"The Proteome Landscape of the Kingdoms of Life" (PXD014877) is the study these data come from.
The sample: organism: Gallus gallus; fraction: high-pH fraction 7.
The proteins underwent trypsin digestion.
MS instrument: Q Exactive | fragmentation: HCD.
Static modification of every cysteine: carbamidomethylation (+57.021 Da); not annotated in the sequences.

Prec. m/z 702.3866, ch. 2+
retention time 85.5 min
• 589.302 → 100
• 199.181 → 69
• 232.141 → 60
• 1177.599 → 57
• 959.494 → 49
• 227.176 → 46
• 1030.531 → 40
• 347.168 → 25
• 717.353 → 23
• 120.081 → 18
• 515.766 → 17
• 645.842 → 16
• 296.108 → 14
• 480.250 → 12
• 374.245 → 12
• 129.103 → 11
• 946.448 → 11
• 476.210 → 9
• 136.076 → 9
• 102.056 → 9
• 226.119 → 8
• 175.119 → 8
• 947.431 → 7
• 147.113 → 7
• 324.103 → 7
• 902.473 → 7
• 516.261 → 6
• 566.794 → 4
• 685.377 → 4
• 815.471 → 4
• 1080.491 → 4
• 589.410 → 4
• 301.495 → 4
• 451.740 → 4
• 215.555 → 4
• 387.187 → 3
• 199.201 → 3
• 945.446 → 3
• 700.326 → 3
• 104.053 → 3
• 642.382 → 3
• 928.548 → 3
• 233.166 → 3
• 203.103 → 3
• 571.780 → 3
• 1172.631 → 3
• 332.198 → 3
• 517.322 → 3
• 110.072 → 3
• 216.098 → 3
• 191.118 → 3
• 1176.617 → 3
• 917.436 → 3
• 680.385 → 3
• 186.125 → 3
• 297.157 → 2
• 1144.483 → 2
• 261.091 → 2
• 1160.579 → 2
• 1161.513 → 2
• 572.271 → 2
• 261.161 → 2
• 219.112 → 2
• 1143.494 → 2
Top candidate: LIFQGKQLEDGR
ID confidence: confident
Competing matches: n/a
PTMs: none | Formula: C62H102N18O19 | Theoretical neutral mass: 1402.7569 Da | Precursor error: +1.3 ppm | Share of listed intensity explained: 71% | Residues whose order the peaks leave open: G5-K6
Annotation:
102.056 → E immonium
120.081 → F immonium
175.119 → y1
186.125 → int. GK
199.181 → a2
227.176 → b2
232.141 → y2
233.166 → int. IF-CO
261.161 → int. IF
347.168 → y3
374.245 → b3
451.740 → y8++
476.210 → y4
515.766 → y9++
572.271 → y5-NH3
589.302 → y5
645.842 → y11++
700.326 → y6-NH3
717.353 → y6
815.471 → b7
902.473 → y8
1030.531 → y9
1160.579 → y10-NH3
1172.631 → b10
1177.599 → y10